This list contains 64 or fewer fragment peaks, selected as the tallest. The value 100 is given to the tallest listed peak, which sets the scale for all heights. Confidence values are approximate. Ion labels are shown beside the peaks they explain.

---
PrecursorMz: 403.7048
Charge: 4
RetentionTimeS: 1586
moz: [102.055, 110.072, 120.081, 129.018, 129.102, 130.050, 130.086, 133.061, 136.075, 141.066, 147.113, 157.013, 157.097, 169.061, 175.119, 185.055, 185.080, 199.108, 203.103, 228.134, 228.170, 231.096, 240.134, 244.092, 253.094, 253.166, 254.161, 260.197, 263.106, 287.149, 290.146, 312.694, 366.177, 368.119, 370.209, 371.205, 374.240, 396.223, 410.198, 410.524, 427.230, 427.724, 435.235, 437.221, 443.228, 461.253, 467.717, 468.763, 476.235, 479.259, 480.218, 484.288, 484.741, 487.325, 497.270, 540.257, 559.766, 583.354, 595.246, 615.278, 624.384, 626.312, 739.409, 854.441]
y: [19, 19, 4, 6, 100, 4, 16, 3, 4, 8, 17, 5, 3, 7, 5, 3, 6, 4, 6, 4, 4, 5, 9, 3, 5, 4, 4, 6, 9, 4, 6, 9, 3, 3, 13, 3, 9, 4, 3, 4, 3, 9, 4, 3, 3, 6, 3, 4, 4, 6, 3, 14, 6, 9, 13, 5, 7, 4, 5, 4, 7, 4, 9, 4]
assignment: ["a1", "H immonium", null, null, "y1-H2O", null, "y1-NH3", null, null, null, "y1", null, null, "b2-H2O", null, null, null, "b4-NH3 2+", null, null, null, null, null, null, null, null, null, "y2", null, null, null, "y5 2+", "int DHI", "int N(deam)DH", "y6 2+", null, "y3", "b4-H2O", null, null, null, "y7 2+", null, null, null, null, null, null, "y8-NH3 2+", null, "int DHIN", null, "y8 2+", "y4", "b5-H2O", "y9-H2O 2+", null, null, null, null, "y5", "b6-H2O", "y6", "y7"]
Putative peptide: EGVKTENN(deam)DHINLK, probability 90%; else EGVKTEN(deam)NDHINLK, probability 10%
Modified residues: deamidation on N8; Monoisotopic mass: 1610.7900 Da; Error: +0.0 ppm; Explained intensity: 62%; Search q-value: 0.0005; Protein: Small ubiquitin-related modifier 2 (SUMO2, P61956); Order not fixed by the main ion series: E1-E6

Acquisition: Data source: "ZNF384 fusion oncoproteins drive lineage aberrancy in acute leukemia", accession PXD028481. The sample material stems from Homo sapiens. Proteins were proteolysed with trypsin. The spectra come from Q Exactive, and fragmentation was by HCD.